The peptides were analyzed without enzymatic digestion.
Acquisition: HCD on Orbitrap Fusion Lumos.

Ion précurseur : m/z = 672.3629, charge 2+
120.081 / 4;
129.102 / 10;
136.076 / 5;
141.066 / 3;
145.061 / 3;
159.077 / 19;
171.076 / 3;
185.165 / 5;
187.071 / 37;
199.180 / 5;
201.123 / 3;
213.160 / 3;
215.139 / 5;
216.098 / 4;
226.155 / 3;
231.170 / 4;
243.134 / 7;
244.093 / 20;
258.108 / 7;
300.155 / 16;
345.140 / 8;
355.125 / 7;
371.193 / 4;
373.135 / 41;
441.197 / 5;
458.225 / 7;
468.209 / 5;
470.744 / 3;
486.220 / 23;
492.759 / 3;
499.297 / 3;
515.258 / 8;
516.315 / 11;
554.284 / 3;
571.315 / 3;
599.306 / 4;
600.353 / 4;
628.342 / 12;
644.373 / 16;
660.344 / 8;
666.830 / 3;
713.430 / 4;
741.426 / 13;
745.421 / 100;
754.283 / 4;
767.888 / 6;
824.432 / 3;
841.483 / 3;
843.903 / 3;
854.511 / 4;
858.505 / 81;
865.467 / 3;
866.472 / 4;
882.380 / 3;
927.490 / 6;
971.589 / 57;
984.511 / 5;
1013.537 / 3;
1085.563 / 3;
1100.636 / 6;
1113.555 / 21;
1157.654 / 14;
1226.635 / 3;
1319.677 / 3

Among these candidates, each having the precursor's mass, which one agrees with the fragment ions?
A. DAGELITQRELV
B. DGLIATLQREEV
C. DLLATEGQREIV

A: DAGELITQRELV. Matched ions (b and y): 17 for A, 3 for B and 7 for C.

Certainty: high
Peak labels:
159.077	a_2
187.071	b_2
213.160	y_2-H2O
215.139	internal IT
216.098	a_3
231.170	y_2
243.134	internal EL
244.093	b_3
258.108	internal AGE
300.155	internal GEL
345.140	a_4
355.125	b_4-H2O
371.193	internal AGEL
373.135	b_4
458.225	a_5
468.209	b_5-H2O
486.220	b_5
492.759	b_9^2
499.297	internal ITQR
515.258	internal TQRE
516.315	y_4
599.306	b_6
644.373	y_5
745.421	y_6
841.483	y_7-NH3
858.505	y_7
971.589	y_8
984.511	b_9
1085.563	a_10
1100.636	y_9
1113.555	b_10
1157.654	y_10
1226.635	b_11